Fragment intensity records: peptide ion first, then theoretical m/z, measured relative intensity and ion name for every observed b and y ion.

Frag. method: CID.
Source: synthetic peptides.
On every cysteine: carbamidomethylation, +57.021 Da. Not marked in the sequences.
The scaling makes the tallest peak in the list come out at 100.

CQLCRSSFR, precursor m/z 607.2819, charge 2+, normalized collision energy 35
1039.445, 37 <b8>; 925.467, 5 <y7>; 892.376, 12 <b7>; 812.383, 4 <y6>; 805.344, 5 <b6>; 718.312, 11 <b5>; 652.353, 9 <y5>; 562.211, 100 <b4>; 527.267, 11 <y8 2+>; 520.226, 9 <b8 2+>;
496.251, 28 <y4>; 463.237, 4 <y7 2+>; 446.692, 3 <b7 2+>; 409.219, 9 <y3>; 406.695, 3 <y6 2+>; 403.176, 4 <b6 2+>; 402.181, 12 <b3>; 326.680, 1 <y5 2+>; 322.187, 8 <y2>; 289.096, 19 <b2>;
248.629, 1 <y4 2+>; 175.119, 5 <y1>

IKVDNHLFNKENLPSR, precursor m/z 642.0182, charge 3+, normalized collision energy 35
1104.580, 2 <y9>; 1081.579, 1 <b9>; 967.536, 9 <b8>; 957.511, 3 <y8>; 905.982, 6 <y15 2+>; 875.468, 2 <b15 2+>; 843.468, 31 <y7>; 841.934, 100 <y14 2+>; 820.468, 5 <b7>; 792.400, 21 <y13 2+>;
783.425, 9 <b13 2+>; 734.886, 17 <y12 2+>; 726.883, 5 <b12 2+>; 715.373, 12 <y6>; 707.383, 2 <b6>; 677.865, 4 <y11 2+>; 669.862, 7 <b11 2+>; 609.336, 6 <y10 2+>; 605.341, 12 <b10 2+>; 586.331, 12 <y5>;
570.325, 3 <b5>; 552.793, 5 <y9 2+>; 541.293, 3 <b9 2+>; 484.272, 8 <b8 2+>; 479.259, 3 <y8 2+>; 472.288, 7 <y4>; 456.282, 6 <b4>; 422.238, 3 <y7 2+>; 410.737, 1 <b7 2+>; 359.204, 8 <y3>;
354.195, 1 <b6 2+>; 341.255, 3 <b3>; 242.186, 5 <b2>

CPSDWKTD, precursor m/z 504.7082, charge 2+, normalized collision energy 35
875.372, 9 <b7>; 848.378, 27 <y7>; 774.324, 94 <b6>; 751.326, 67 <y6>; 664.294, 76 <y5>; 646.229, 52 <b5>; 549.267, 100 <y4>; 460.150, 94 <b4>; 438.189, 82 <b7 2+>; 424.693, 73 <y7 2+>;
387.666, 18 <b6 2+>; 376.167, 15 <y6 2+>; 363.187, 45 <y3>; 345.123, 36 <b3>; 258.091, 30 <b2>; 235.092, 45 <y2>

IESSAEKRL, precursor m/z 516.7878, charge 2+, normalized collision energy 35
919.484, 3 <y8>; 790.442, 68 <y7>; 703.410, 13 <y6>; 617.278, 10 <b6>; 616.378, 6 <y5>; 545.341, 12 <y4>; 488.235, 2 <b5>; 460.246, 84 <y8 2+>; 451.241, 33 <b8 2+>; 417.198, 8 <b4>;
416.298, 31 <y3>; 395.725, 100 <y7 2+>; 352.208, 4 <y6 2+>; 330.166, 7 <b3>; 308.692, 5 <y5 2+>; 288.203, 4 <y2>; 243.134, 19 <b2>

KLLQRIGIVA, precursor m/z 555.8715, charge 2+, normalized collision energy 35
982.641, 47 <y9>; 922.620, 16 <b8>; 869.557, 65 <y8>; 809.536, 6 <b7>; 756.473, 23 <y7>; 752.514, 12 <b6>; 639.430, 12 <b5>; 628.414, 13 <y6>; 511.348, 100 <b9 2+>; 491.824, 2 <y9 2+>;
483.329, 4 <b4>; 472.313, 5 <y5>; 461.813, 73 <b8 2+>; 435.282, 1 <y8 2+>; 405.271, 5 <b7 2+>; 376.761, 3 <b6 2+>; 359.229, 1 <y4>; 355.270, 6 <b3>; 320.219, 2 <b5 2+>; 242.186, 6 <b2>;
189.123, 5 <y2>

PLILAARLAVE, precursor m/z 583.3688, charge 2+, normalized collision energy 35
1068.678, 2 <y10>; 1018.677, 24 <b10>; 955.594, 29 <y9>; 919.609, 74 <b9>; 848.572, 13 <b8>; 842.509, 35 <y8>; 735.488, 10 <b7>; 729.425, 36 <y7>; 658.388, 28 <y6>; 534.842, 5 <y10 2+>;
509.842, 100 <b10 2+>; 508.349, 75 <b5>; 478.300, 4 <y9 2+>; 460.308, 74 <b9 2+>; 437.312, 13 <b4>; 431.250, 6 <y4>; 424.789, 11 <b8 2+>; 368.247, 3 <b7 2+>; 324.228, 24 <b3>; 318.166, 2 <y3>;
247.129, 22 <y2>; 211.144, 20 <b2>

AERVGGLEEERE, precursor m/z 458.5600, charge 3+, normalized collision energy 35
812.426, 16 <b8>; 691.289, 50 <y5>; 683.383, 47 <b7>; 651.818, 9 <y11 2+>; 613.810, 20 <b11 2+>; 587.297, 36 <y10 2+>; 570.299, 17 <b6>; 562.247, 100 <y4>; 535.759, 6 <b10 2+>; 513.278, 9 <b5>;
509.246, 2 <y9 2+>; 471.238, 11 <b9 2+>; 433.204, 40 <y3>; 431.201, 4 <y7 2+>; 406.717, 85 <b8 2+>; 402.690, 43 <y6 2+>; 357.188, 16 <b3>; 346.148, 17 <y5 2+>; 342.195, 34 <b7 2+>; 304.162, 18 <y2>;
281.627, 6 <y4 2+>; 257.143, 1 <b5 2+>; 228.632, 2 <b4 2+>; 217.106, 5 <y3 2+>; 201.087, 7 <b2>; 148.060, 4 <y1>